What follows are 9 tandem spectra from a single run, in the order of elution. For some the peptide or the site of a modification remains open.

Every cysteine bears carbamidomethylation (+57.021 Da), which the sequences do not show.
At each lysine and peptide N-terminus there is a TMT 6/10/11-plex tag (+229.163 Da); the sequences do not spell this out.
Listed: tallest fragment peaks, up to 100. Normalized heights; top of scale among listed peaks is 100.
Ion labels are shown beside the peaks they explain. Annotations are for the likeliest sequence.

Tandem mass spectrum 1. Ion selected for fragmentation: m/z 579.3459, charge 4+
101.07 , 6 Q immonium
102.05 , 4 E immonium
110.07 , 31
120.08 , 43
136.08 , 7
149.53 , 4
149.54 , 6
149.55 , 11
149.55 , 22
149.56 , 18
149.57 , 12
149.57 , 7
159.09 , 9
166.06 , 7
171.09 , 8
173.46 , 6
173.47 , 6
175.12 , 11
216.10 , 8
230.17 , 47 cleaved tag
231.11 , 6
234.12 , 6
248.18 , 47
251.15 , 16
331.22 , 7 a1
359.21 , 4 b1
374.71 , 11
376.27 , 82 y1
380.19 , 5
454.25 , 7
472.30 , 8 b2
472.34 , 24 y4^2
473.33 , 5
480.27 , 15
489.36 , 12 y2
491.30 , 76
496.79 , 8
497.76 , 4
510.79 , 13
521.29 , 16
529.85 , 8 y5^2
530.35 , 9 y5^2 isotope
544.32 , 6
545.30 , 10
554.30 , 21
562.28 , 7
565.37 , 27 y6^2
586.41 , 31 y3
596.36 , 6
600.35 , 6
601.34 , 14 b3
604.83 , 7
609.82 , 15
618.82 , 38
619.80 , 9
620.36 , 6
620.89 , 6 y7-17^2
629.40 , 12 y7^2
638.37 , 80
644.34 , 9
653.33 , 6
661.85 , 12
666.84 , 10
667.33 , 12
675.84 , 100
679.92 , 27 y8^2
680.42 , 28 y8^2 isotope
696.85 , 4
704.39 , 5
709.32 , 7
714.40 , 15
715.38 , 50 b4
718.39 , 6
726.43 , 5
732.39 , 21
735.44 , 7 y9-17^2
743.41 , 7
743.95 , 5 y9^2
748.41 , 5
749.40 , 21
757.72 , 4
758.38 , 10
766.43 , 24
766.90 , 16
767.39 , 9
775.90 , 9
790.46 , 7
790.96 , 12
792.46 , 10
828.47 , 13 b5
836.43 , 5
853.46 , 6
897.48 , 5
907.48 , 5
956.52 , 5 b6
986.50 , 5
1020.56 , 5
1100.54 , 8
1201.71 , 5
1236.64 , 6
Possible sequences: {"Q(deam)IENLQTQADKPIK": "99%"}
Modifications: deamidation on Q1
Chemical formula: C94[13C]12H179N22[15N]3O31
Intensity explained: 29%
Residues whose order the peaks leave open: none

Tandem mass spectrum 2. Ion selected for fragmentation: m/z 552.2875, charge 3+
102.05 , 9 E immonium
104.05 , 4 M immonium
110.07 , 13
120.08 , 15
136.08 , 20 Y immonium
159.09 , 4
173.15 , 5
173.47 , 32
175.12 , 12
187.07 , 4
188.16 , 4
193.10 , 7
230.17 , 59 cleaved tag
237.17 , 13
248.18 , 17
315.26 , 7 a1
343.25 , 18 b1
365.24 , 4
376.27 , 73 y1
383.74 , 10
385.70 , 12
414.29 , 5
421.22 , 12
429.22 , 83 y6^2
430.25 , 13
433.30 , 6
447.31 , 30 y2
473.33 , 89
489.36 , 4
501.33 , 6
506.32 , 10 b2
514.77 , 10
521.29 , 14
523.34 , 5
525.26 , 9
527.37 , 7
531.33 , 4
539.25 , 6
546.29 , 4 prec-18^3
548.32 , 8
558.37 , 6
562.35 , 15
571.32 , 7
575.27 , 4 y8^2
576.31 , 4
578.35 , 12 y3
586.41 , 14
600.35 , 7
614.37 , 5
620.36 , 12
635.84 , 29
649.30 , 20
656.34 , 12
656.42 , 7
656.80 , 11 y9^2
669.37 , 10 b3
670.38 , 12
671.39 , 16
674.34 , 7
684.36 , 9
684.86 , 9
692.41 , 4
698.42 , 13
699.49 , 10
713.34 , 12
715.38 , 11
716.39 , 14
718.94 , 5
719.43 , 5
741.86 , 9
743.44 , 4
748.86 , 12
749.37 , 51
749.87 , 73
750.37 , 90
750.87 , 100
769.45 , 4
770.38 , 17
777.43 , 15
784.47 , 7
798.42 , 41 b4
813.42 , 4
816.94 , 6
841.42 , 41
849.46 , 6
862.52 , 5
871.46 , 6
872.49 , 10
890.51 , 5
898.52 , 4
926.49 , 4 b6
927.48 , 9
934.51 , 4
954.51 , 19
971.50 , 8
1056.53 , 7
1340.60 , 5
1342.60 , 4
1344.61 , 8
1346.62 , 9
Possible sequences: {"LYYEAGEMAK and a sodium ion in place of a proton (+21.982 Da), position not fixed by the fragments": "90%"}

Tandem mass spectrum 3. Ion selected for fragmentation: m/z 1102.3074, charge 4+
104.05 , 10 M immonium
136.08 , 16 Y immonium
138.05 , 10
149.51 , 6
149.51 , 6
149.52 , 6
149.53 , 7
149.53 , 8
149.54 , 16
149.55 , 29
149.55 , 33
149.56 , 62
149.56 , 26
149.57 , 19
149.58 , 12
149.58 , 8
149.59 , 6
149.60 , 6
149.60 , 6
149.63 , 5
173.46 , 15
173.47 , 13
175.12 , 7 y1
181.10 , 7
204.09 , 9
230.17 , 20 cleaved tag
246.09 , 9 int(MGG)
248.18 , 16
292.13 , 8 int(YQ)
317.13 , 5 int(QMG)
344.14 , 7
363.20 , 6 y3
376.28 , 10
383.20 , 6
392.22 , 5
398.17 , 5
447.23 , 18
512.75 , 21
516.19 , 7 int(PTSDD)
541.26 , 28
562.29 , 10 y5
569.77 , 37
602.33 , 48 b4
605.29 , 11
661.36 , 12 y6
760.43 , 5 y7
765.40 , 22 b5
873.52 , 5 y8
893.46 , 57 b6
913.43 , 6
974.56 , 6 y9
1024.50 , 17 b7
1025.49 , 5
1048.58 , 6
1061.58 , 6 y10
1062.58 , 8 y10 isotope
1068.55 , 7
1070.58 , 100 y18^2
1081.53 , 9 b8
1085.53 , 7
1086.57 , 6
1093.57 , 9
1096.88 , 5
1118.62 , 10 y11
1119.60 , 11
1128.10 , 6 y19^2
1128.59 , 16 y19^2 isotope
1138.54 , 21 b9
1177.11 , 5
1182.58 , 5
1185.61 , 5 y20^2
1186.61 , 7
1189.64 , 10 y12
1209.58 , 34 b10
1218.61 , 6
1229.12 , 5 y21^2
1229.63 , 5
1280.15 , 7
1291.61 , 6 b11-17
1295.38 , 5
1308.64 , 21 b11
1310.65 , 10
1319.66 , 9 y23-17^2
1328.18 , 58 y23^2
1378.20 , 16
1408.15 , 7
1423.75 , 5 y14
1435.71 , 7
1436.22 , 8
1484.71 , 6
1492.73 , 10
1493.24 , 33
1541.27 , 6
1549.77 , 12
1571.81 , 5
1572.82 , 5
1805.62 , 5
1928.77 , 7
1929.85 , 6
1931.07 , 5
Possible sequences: {"ESGVYQMGGAVLNDVPTSDDPKDFSFAGSTLVVQATSR at M+2": "90%", "ESGVYQMGGAVLN(deam)DVPTSDDPKDFSFAGSTLVVQATSR at M+1": "10%"}
The 1 Da shift has two readings: isotope or deamidation.
Modifications: only the fixed ones
Chemical formula: C186[13C]8H305N47[15N]2O65S
Intensity explained: 45%
Residues whose order the peaks leave open: E1-V4, L12-V15, P16-T17, P21-F24, S25-F26, Q34-A35, T36-S37

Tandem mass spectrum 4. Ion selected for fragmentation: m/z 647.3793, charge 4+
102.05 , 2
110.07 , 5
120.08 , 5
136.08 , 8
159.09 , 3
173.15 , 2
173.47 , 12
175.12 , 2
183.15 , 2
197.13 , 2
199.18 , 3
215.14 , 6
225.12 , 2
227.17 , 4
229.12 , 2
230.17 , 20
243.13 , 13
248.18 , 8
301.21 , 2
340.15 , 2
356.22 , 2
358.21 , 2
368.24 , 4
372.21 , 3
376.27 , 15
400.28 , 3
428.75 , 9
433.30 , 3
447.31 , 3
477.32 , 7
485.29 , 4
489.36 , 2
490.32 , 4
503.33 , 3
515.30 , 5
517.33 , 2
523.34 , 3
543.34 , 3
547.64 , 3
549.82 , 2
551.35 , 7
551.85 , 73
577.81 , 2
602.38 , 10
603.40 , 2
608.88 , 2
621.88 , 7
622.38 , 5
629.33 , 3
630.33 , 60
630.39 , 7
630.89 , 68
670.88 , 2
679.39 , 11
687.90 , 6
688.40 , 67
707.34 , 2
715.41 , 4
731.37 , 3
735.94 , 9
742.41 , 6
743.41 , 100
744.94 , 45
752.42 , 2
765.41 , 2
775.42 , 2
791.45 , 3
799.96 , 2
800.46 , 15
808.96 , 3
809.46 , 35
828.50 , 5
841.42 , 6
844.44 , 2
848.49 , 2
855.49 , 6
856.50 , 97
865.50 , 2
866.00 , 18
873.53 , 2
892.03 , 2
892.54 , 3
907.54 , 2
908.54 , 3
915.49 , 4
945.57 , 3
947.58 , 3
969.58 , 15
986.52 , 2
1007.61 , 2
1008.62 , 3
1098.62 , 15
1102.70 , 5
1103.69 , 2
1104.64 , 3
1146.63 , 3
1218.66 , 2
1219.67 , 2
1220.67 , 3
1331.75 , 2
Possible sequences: none found

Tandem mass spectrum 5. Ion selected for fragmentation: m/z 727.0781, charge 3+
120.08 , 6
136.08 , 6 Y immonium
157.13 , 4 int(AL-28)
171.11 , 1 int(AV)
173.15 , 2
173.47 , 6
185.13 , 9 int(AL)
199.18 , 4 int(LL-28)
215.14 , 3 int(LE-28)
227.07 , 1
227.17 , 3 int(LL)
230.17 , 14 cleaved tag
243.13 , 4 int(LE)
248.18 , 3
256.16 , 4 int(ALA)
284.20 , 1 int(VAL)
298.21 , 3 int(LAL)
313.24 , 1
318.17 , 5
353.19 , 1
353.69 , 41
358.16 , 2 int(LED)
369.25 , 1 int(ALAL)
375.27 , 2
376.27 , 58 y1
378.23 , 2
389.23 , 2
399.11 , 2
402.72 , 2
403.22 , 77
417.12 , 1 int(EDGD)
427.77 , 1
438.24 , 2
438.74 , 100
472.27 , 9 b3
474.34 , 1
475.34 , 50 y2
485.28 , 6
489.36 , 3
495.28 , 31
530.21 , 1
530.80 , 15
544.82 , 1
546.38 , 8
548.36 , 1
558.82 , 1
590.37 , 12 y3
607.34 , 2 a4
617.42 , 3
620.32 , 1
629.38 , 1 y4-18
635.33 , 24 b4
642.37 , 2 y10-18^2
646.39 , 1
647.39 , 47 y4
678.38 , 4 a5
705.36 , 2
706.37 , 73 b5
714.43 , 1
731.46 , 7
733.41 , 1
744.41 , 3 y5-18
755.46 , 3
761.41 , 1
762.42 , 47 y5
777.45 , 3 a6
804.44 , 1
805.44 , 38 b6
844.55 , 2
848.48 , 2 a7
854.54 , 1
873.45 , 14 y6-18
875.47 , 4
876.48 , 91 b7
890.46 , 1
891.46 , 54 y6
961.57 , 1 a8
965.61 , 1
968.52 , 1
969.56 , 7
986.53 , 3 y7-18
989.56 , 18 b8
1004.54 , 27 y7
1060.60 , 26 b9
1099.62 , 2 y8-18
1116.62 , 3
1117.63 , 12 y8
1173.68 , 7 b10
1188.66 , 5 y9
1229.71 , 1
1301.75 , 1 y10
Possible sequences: {"GGQYAVALALLEDGDVK at M+2": "99%"}
Modifications: only the fixed ones
Chemical formula: C92[13C]8H163N21[15N]2O30
Intensity explained: 65%
Residues whose order the peaks leave open: G1-Q3

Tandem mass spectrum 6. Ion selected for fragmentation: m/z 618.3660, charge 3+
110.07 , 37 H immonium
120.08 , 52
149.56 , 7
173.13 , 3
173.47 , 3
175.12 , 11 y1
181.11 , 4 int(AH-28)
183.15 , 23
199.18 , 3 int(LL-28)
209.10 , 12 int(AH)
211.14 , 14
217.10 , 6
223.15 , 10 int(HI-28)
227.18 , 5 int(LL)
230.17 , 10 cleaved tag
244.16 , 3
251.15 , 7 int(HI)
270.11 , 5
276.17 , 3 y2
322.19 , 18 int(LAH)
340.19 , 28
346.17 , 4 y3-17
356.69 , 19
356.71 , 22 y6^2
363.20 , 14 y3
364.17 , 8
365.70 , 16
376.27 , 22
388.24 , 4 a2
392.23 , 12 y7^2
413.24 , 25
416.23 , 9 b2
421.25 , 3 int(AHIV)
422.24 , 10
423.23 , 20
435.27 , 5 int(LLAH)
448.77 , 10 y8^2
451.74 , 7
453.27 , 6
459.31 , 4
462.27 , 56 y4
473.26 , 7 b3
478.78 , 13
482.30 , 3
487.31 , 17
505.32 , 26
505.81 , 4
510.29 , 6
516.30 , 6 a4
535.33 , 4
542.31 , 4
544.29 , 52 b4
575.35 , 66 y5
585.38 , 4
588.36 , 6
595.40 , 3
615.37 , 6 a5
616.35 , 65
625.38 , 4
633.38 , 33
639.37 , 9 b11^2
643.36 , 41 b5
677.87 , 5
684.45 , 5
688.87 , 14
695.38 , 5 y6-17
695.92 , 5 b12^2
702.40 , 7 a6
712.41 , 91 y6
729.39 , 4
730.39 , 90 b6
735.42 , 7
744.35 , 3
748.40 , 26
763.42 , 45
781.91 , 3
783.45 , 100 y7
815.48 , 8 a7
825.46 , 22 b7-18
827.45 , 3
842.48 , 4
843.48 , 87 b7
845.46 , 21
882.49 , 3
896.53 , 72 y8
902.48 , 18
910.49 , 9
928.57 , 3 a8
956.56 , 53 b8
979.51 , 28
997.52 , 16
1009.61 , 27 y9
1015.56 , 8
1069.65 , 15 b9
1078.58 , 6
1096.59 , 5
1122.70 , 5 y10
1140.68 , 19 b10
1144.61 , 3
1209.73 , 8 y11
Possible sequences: {"ADGAVSLLLAHIVSTR at M+1": "99%"}
Modifications: only the fixed ones
Chemical formula: C79[13C]4H143N22[15N]O24
Intensity explained: 60%
Residues whose order the peaks leave open: A1-D2

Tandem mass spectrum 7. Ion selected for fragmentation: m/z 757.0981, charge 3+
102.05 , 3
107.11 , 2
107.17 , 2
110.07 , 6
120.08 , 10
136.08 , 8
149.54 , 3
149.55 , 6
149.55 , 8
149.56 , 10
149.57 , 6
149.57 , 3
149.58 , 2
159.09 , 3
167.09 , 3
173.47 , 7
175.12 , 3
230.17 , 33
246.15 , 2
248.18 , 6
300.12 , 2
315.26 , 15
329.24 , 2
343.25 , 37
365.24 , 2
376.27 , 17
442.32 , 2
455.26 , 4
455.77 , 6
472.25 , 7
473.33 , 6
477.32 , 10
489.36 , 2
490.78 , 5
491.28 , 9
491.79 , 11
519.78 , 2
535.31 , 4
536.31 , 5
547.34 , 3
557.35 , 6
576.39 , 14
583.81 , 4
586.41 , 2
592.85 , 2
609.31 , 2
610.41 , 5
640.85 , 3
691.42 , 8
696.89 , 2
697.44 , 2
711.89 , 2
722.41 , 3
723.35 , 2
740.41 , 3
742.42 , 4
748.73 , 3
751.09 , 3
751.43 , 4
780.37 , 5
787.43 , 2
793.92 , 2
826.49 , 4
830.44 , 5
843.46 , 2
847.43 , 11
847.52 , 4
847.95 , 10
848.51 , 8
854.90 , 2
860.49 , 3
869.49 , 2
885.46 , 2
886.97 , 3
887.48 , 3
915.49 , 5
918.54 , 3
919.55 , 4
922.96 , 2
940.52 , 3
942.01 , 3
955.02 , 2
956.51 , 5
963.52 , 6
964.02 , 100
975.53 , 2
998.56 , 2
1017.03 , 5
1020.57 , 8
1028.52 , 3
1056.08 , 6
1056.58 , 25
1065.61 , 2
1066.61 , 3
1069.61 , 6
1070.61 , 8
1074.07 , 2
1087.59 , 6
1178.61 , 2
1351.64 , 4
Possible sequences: none found

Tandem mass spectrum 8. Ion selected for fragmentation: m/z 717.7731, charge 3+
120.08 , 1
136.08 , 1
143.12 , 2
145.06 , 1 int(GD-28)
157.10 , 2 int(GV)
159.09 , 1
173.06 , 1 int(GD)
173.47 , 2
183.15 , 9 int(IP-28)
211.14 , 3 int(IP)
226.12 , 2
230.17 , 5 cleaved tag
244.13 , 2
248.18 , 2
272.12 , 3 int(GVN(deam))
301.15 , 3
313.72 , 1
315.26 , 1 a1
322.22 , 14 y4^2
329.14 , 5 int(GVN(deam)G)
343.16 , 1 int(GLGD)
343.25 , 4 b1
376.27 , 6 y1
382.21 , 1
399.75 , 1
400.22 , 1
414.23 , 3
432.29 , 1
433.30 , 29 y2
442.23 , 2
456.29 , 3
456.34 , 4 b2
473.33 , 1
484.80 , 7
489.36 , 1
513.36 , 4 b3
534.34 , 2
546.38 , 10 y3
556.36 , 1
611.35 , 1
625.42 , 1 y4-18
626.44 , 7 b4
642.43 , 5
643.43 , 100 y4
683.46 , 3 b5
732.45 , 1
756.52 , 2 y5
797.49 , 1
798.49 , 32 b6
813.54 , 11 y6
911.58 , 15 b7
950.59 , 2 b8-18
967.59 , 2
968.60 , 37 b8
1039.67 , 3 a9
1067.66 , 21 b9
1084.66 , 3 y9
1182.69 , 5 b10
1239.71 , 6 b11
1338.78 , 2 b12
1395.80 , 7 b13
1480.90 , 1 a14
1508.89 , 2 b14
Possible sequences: {"ILGLGDLGVN(deam)GVGIPIGK": "99%"}
Modifications: deamidation on N10
Chemical formula: C93[13C]8H173N21[15N]2O27
Intensity explained: 87%
Residues whose order the peaks leave open: none

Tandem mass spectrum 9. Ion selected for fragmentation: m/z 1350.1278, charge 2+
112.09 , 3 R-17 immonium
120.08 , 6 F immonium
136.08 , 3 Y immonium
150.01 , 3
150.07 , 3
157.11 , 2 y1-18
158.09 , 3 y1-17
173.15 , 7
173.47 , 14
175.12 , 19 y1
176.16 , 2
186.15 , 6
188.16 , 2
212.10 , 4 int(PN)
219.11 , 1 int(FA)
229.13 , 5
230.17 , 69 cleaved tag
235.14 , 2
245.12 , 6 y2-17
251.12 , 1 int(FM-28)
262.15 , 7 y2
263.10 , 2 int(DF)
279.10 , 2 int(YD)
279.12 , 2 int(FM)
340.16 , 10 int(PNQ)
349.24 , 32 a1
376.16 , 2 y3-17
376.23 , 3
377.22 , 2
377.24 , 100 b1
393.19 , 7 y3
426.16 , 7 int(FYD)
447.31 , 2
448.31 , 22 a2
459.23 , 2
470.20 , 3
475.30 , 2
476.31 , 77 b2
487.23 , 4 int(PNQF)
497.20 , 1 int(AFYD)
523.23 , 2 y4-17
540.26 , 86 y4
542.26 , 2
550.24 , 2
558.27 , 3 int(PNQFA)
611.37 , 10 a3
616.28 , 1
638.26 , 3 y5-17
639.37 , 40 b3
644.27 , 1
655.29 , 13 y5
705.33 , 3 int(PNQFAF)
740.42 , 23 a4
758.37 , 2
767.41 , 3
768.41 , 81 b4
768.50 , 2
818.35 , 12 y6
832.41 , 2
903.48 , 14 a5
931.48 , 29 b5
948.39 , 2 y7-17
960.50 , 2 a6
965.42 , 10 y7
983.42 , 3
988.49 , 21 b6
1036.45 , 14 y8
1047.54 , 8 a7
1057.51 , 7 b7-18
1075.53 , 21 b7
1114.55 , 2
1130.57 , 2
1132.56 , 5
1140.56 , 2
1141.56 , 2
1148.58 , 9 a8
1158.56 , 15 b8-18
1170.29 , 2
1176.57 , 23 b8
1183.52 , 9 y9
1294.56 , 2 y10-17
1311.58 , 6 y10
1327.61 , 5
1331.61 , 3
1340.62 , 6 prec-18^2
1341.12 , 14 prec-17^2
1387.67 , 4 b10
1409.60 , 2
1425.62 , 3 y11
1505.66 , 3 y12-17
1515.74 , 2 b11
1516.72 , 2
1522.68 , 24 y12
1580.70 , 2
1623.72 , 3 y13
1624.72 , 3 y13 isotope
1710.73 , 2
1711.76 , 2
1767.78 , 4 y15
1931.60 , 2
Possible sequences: {"FVYEYGSTPNQFAFYDFMSR at M+1": "99%"}
Modifications: only the fixed ones
Chemical formula: C125[13C]4H173N26[15N]O35S
Intensity explained: 90%
Residues whose order the peaks leave open: none

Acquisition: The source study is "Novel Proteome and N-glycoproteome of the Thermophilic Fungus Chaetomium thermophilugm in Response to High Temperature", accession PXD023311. The sample was obtained from Thermochaetoides thermophila. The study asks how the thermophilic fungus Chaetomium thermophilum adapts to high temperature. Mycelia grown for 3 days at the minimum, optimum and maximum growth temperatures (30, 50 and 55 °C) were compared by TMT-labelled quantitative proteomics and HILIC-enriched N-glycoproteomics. Proteins were digested with trypsin. Instrument: Q Exactive Plus, HCD.